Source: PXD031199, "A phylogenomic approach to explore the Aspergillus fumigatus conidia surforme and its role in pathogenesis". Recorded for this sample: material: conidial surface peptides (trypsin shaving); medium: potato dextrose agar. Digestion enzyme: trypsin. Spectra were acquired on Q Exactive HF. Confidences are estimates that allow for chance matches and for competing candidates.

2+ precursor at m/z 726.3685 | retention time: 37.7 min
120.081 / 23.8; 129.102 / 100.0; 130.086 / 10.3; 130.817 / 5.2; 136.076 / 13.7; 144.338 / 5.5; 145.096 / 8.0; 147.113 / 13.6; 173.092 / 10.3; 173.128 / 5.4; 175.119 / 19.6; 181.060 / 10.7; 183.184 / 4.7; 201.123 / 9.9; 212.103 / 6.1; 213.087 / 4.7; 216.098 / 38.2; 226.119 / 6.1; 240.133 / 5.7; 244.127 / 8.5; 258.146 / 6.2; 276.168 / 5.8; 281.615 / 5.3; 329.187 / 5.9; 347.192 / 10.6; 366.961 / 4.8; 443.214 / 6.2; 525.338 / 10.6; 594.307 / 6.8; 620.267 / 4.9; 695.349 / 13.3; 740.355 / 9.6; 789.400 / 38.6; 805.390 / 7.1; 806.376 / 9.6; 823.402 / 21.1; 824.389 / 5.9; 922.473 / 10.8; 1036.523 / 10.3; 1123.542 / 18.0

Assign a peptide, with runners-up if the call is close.
SQLSNVQTGSQFR
Probability: 99%

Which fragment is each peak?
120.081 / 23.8 immonium F; 129.102 / 100.0 ?; 130.086 / 10.3 ?; 130.817 / 5.2 ?; 136.076 / 13.7 ?; 144.338 / 5.5 ?; 145.096 / 8.0 ?; 147.113 / 13.6 ?; 173.092 / 10.3 ?; 173.128 / 5.4 ?; 175.119 / 19.6 y1; 181.060 / 10.7 ?; 183.184 / 4.7 ?; 201.123 / 9.9 ?; 212.103 / 6.1 ?; 213.087 / 4.7 ?; 216.098 / 38.2 b2; 226.119 / 6.1 ?; 240.133 / 5.7 ?; 244.127 / 8.5 ?; 258.146 / 6.2 ?; 276.168 / 5.8 ?; 281.615 / 5.3 ?; 329.187 / 5.9 b3; 347.192 / 10.6 ?; 366.961 / 4.8 ?; 443.214 / 6.2 ?; 525.338 / 10.6 ?; 594.307 / 6.8 y5; 620.267 / 4.9 ?; 695.349 / 13.3 y6; 740.355 / 9.6 b7-NH3; 789.400 / 38.6 ?; 805.390 / 7.1 y7-H2O; 806.376 / 9.6 y7-NH3; 823.402 / 21.1 y7; 824.389 / 5.9 ?; 922.473 / 10.8 y8; 1036.523 / 10.3 y9; 1123.542 / 18.0 y10

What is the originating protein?
mRNA 3'-end-processing protein rna14 (rna14, Q4WXX4, Aspergillus fumigatus), residues 933 to 945 (not unique: other genes encoding it, 2).